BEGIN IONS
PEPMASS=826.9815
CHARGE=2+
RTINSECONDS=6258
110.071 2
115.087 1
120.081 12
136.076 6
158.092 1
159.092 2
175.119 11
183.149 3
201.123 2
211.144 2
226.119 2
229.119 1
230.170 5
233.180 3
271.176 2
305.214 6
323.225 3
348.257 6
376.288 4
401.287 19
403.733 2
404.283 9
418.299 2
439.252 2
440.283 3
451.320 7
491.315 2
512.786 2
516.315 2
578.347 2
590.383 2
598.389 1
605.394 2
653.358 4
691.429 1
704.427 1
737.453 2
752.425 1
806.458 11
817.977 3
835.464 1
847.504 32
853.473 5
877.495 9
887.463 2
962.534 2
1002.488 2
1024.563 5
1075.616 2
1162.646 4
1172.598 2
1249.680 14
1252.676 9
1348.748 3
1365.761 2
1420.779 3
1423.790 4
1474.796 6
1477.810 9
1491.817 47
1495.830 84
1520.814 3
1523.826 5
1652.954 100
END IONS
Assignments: y1 175.12; y3 401.29; y4 516.32; y7 847.50; y8 962.53; y9 1075.62; y10 1162.65; y11 1249.68; b1 404.28; b2 491.32; b3 578.35; b4 691.43; b5 806.46; b6 877.50; b7 1024.56; b9 1252.68; b10 1365.76; y1-NH3 158.09; y2-NH3 271.18; a1 376.29; parent-H2O^2 817.98; parent 1652.95; imm F 120.08; cleaved tag 305.21
Candidate sequences:
  [+304.2071]-VSSLDAFLDLIR [0.99]
Modified residues: a TMTpro tag on the N-terminus | Error: +0.9 ppm | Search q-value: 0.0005 | Neutral mass: 1651.948 Da | Specificity: one end was not made by the enzyme | Stretches of unproven order: none

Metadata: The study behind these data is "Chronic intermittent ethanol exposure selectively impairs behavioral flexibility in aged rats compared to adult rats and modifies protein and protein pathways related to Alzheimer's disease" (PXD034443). Organism: Rattus norvegicus. Sample conditions: material: hippocampus; time: aged (70 weeks old at start); tmt mix: ethanol gavage and water gavage rats; fraction: 5. Peptides were produced with trypsin as the protease. Spectrometer: Q Exactive HF.